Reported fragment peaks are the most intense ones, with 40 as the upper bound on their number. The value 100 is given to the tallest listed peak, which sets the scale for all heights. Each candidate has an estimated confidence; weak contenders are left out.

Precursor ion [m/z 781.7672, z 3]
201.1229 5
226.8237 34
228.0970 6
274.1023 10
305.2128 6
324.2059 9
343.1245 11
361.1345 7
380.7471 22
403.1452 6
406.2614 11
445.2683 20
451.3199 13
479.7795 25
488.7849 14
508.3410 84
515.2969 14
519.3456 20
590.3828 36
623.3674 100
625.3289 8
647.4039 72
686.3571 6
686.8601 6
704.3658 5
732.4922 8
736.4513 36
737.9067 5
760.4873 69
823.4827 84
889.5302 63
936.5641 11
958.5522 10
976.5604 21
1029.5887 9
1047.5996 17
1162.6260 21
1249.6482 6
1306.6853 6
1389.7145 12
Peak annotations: y1 +K[TMTpro] 451.3199 | y2 +G 508.3410 | y3 +D 623.3674 | y4 +I 736.4513 | y5 +S 823.4827 | y6 +I 936.5641 | b1 +[TMTpro]-T 406.2614 | b2 +L 519.3456 | b3 +A 590.3828 | b4 +G 647.4039 | b5 +L 760.4873 | b6 +E 889.5302 | b7 +S 976.5604 | b8 +A 1047.5996 | b9 +D 1162.6260 | b10 +S 1249.6482 | b11 +G 1306.6853 | b7-H2O 958.5522 | b8-H2O 1029.5887 | b12-H2O 1389.7145 | a5 732.4922 | internal IS 201.1229 | internal SAD 274.1023 | internal SADS 361.1345 | internal ESAD 403.1452 | tag ion 305.2128
Assignment: [TMTpro]-TLAGLESADSGTISIDGK[TMTpro]
Probability: 0.99
Also possible: none
Modified residues: a TMTpro tag on the N-terminus and a TMTpro tag on K18
Chemical formula: C88[13C]14H173N21[15N]4O36
Calculated mass: 2342.2826 Da
Error: -1.2 ppm
Explained intensity: 80%
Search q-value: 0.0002
Protein: ABC-type maltose transport, ATP binding protein (malK, Q6MNM2)
Position in protein: 48-65
Protein's organism: Bdellovibrio bacteriovorus
Order taken from the database: none

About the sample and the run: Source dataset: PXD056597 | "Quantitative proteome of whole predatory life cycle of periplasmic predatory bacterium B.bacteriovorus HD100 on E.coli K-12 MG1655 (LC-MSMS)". The sample comes from Bdellovibrio bacteriovorus HD100. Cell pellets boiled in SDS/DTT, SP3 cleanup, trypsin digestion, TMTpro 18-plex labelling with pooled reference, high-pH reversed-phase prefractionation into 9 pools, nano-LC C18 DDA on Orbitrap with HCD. Sample details: strain: HD100 and K-12 MG1655; material: cell pellet; genotype: wild type; medium: Ca/HEPES buffer. The protein sample was treated with trypsin for digestion. Source instrument: Orbitrap Fusion Lumos.